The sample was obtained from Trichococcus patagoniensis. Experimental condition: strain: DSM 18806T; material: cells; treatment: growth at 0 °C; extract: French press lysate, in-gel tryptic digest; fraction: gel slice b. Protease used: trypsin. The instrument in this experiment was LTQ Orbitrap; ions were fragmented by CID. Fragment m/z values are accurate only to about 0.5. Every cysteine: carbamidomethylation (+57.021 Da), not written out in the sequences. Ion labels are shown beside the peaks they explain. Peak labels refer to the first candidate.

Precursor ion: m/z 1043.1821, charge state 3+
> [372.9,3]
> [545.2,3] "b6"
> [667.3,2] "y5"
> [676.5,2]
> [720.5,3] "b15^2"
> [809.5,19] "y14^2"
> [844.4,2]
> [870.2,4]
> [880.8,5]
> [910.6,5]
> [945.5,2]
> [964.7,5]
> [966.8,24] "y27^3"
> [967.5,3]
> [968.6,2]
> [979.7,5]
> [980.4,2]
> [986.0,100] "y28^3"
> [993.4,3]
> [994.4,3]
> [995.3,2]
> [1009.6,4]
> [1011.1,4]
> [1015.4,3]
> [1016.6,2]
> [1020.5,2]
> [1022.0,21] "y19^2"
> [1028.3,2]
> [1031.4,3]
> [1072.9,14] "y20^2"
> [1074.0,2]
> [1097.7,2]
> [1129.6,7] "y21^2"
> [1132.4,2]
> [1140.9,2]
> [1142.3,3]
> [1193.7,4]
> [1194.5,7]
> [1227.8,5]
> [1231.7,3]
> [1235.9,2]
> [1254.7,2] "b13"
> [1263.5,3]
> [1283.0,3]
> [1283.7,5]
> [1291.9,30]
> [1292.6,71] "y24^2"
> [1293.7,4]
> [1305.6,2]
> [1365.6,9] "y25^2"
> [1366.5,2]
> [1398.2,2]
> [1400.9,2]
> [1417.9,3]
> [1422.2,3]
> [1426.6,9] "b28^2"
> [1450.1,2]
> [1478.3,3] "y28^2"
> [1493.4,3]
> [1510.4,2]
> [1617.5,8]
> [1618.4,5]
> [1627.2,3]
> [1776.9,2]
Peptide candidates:
1) TAGPAM[Oxidation]PVEITGLNAAPQAGDHFVVFEDEK, probability 99%
Elemental formula: C138H211N35O46S
Share of listed intensity explained: 61%
Cleavages seen: 12 of 29
Protein: Translation initiation factor IF-2 (infB, A0A2T5IKA0)
Position in protein: 549-578
Protein's organism: Trichococcus patagoniensis
Residues whose order the peaks leave open: T1-A2, P4-A5, P7-E9, G12-L13, N14-A15, P17-V25, F26-D28, E29-K30